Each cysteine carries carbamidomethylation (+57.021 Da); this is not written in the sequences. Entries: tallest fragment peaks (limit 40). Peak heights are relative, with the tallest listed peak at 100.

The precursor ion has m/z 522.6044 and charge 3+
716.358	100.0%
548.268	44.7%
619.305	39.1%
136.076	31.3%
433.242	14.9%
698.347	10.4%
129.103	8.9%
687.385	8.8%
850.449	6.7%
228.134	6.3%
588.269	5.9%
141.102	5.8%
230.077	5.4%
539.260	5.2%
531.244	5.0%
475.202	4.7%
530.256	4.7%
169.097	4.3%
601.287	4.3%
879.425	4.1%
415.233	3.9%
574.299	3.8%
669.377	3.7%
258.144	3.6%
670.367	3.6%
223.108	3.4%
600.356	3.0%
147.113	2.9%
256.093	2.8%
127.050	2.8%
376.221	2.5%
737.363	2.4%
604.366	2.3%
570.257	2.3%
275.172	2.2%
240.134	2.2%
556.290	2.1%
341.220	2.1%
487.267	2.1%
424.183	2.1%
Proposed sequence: MKLNISYPAN(deam)GTQK
P(correct): 99%
Mods: deamidation on N10; Monoisotopic mass: 1564.7919 Da; Precursor error: -0.4 ppm; Share of listed intensity explained: 87%; Cleavages seen: 10 of 13; Protein match: Small ribosomal subunit protein eS6 (RPS6A, A0A1D8PL99); Protein positions: 1-14; Taxon: Candida albicans; Measured neutral mass: 1564.791 Da; Stretches of unproven order: M1-N4
What each peak is: y7 = 716.358, y5 = 548.268, y6 = 619.305, Y immonium = 136.076, y4 = 433.242, y7-H2O = 698.347, y1-H2O = 129.103, b6 = 687.385, b7 = 850.449, internal LN = 228.134, internal PA-CO = 141.102, y5-NH3 = 531.244, y5-H2O = 530.256, internal PA = 169.097, y8 = 879.425, y4-H2O = 415.233, b6-H2O = 669.377, y2-NH3 = 258.144, b6-NH3 = 670.367, b5 = 600.356, y1 = 147.113, y3 = 376.221, internal PAN(deam)GTQ = 570.257, y2 = 275.172, internal LNI = 341.220, b4 = 487.267

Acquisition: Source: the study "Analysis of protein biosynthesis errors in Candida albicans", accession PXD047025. The sample was prepared from Candida albicans. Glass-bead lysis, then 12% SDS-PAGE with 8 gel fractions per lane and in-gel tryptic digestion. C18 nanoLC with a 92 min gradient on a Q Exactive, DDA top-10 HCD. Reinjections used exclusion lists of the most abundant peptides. Conditions of this sample: strain: T0; genotype: wild type; material: cells; medium: YPD; time: exponential phase (OD 1.0-1.5). Peptides were produced with trypsin as the protease. Measured on Q Exactive.